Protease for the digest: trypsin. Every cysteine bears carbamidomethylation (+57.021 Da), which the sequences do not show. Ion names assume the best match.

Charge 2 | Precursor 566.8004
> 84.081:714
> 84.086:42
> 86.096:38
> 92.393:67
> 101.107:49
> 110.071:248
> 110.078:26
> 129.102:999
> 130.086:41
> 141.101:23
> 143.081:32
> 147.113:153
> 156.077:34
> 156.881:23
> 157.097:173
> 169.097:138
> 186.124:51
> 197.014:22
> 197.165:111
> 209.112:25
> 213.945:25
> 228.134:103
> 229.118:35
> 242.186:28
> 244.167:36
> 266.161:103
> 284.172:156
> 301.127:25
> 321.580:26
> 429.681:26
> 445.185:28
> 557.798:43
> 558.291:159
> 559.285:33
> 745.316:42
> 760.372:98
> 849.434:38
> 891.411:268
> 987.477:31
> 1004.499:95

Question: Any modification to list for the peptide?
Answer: No, nothing to report.

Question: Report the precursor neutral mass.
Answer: The m/z less the proton mass (1.00728), all multiplied by 2, is 1131.586 Da.

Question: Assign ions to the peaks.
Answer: 129.10 y(1)-H2O; 84.08 Imm-K-NH3; 891.41 y(7); 110.07 Imm-H; 558.29 parent-NH3 2+; 284.17 y(2); 147.11 y(1); 266.16 y(2)-H2O; 760.37 y(6); 1004.50 y(8); 101.11 a(1); 557.80 parent-H2O 2+; 130.09 y(1)-NH3; 849.43 b(7); 86.10 Imm-L/I; 987.48 y(8)-NH3; 445.19 int. MNQA; 242.19 b(2)

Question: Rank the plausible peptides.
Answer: KIMNQAYHK, 0.99

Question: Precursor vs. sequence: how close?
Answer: The expected m/z is 566.8002, making the error +0.3 ppm.